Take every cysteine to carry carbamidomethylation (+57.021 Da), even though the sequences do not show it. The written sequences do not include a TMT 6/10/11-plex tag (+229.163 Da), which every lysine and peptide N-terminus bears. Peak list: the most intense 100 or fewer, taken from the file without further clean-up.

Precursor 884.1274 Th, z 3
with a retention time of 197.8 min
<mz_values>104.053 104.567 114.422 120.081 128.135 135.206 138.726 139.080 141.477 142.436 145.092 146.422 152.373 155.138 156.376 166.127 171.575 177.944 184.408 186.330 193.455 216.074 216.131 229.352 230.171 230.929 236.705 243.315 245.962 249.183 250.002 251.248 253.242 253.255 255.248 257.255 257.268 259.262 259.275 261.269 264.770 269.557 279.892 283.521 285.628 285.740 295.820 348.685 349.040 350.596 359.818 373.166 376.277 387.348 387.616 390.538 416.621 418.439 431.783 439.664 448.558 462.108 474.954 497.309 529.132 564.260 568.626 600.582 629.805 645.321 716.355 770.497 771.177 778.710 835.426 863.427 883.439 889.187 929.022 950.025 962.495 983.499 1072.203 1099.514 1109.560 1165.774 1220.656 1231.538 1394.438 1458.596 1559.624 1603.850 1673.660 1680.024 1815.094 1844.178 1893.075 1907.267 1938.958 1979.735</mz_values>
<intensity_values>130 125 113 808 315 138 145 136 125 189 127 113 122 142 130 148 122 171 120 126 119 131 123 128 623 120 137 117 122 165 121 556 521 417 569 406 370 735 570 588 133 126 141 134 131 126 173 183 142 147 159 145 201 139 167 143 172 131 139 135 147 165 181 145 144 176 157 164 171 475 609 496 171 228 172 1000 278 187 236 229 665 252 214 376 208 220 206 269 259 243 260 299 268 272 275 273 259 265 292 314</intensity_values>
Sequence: WNDAFVFTTALATPYESMK
Estimated probability: 90%
Modifications: only the fixed ones | Elemental formula: C118[13C]8H186N24[15N]2O34S | Theoretical neutral mass: 2649.3555 Da | Backbone bonds with an ion: 7 of 18 | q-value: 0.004 | Protein match: Vitellogenin domain-containing protein (MGAL_10B060088, A0A8B6F476) | Position in protein: 2161-2179 | Measured neutral mass: 2649.360 Da | Residues the ladder does not order: W1-D3, T8-T13, P14-M18
Annotated peaks: y1 +K = 376.277, y6 = 983.499, b3 +WND = 645.321, b4 +A = 716.355, b5 +F = 863.427, b6 +V = 962.495, b7 +F = 1109.560, a5 = 835.426, imm. M = 104.053, imm. F = 120.081, cleaved tag = 230.171, reporter = 128.135

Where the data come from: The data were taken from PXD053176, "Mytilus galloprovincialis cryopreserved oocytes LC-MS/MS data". The specimen is from Mytilus galloprovincialis. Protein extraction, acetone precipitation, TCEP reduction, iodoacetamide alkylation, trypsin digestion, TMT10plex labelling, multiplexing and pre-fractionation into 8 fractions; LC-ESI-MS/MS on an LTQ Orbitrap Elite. Protease for the digest: trypsin. Instrument | LTQ Orbitrap Elite.